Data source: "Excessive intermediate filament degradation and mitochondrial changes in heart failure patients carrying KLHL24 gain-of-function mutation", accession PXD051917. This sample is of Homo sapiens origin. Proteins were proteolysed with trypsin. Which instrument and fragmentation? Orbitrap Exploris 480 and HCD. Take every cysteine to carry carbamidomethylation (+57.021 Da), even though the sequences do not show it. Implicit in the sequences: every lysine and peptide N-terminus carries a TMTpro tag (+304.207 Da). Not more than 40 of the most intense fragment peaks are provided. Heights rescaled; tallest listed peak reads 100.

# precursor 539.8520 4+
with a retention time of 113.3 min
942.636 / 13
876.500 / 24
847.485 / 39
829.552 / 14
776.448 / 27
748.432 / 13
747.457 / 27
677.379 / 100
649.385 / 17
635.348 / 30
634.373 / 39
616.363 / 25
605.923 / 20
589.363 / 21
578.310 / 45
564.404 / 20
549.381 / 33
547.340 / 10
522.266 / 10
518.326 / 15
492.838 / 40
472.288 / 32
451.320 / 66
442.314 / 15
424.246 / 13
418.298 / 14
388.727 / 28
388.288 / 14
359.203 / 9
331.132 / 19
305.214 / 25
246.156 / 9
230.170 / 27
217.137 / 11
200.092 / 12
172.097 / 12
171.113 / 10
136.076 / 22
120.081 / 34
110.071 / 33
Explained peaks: 451.320 = y1 +K, 442.314 = y2++ +K, 492.838 = y3++ +T, 549.381 = y4++ +L, 605.923 = y5++ +L, 578.310 = b3 +SEG, 677.379 = b4 +V, 776.448 = b5 +V, 847.485 = b6 +A, 649.385 = a4, 305.214 = cleaved tag
Leading candidate: SEGVVAVLLTKK
ID confidence: confident
PTMs: only the fixed ones
Calculated mass: 2155.3762 Da
Precursor mass error: +1.3 ppm
Intensity explained: 43%
Protein: Fatty acid synthase (FASN, P49327)
Organism: Homo sapiens
Measured neutral mass: 2155.379 Da